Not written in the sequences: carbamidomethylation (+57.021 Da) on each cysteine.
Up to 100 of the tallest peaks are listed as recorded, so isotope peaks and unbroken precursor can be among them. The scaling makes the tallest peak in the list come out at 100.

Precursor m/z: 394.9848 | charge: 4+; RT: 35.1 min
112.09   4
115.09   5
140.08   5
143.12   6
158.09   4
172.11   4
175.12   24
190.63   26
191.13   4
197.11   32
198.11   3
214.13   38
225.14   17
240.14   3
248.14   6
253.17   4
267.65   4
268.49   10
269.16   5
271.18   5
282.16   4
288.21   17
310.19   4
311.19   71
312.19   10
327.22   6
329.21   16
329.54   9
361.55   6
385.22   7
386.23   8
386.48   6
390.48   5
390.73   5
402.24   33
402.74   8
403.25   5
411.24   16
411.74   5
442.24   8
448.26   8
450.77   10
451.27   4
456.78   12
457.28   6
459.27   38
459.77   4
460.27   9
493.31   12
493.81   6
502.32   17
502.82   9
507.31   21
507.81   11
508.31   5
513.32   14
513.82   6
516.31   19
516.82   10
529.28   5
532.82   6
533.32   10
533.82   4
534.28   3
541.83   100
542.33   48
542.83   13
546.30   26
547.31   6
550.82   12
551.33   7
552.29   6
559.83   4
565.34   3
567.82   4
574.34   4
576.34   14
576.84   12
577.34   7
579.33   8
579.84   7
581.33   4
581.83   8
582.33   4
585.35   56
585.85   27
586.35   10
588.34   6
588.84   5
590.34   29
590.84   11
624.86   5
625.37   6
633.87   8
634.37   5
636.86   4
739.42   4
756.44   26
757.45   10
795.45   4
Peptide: GRPPSGIRPLSGNIR 0.99
Modified residues: none; Molecular formula: C67H117N25O19; Calculated mass: 1575.8958 Da; Precursor error: +9.1 ppm; Backbone bonds with an ion: 13 of 14; Protein: Intraflagellar transport protein 74 homolog (IFT74, Q96LB3); Protein's organism: Homo sapiens; Neutral mass: 1575.910 Da; Residues the ladder does not order: P9-L10
Ions assigned: y(10)^2+ = 541.83; b(3) = 311.19; y(11)^2+ = 585.35; y(10)^2+ isotope = 542.33; b(2) = 214.13; y(4) = 459.27; b(2)-NH3 = 197.11; y(11)^2+ isotope = 585.85; y(5) = 546.30; y(7) = 756.44; y(1) = 175.12; y(14)^3+ = 507.31; b(10)^2+ = 516.31; y(2) = 288.21; b(8)^2+ = 411.24; y(9)^2+ = 513.32; y(11)-H2O^2+ = 576.34; y(10)^2+ 2nd isotope = 542.83; y(11)-H2O^2+ isotope = 576.84; y(8)^2+ = 456.78; b(11)-H2O^2+ = 550.82; y(11)^2+ 2nd isotope = 586.35; b(3) isotope = 312.19; y(10)-NH3^2+ = 533.32; b(9)-H2O^2+ = 450.77; b(10)^2+ isotope = 516.82; y(7) isotope = 757.45; y(4) isotope = 460.27; y(8)-NH3^2+ = 448.26; b(12)-H2O^2+ = 579.33; y(12)^2+ = 633.87; y(4)-NH3 = 442.24; b(11)-H2O^2+ isotope = 551.33; y(3)-NH3 = 385.22; y(11)-H2O^2+ 2nd isotope = 577.34; b(12)-H2O^2+ isotope = 579.84; b(5)^2+ = 248.14; y(9)^2+ isotope = 513.82; y(8)^2+ isotope = 457.28; b(6) = 552.29; internal GIR = 327.22; y(12)-NH3^2+ = 625.37; y(5) isotope = 547.31; y(10)-H2O^2+ = 532.82; b(12)^2+ = 588.34; y(5)-NH3 = 529.28; y(12)-H2O^2+ = 624.86; y(2)-NH3 = 271.18; prec-H2O^4+ = 390.48; b(8)^2+ isotope = 411.74; prec-H2O^4+ isotope = 390.73; b(12)^2+ isotope = 588.84; y(12)^2+ isotope = 634.37; Imm-R-NH3 = 112.09; y(1)-NH3 = 158.09; b(11)^2+ = 559.83; y(7)-NH3 = 739.42; y(10)-NH3^2+ isotope = 533.82; b(9)-H2O^2+ isotope = 451.27; b(6)-H2O^2+ = 267.65; internal PLSGNI = 582.33; b(2)-NH3 isotope = 198.11

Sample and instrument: This sample is of Homo sapiens origin. Fragment ions were generated by HCD.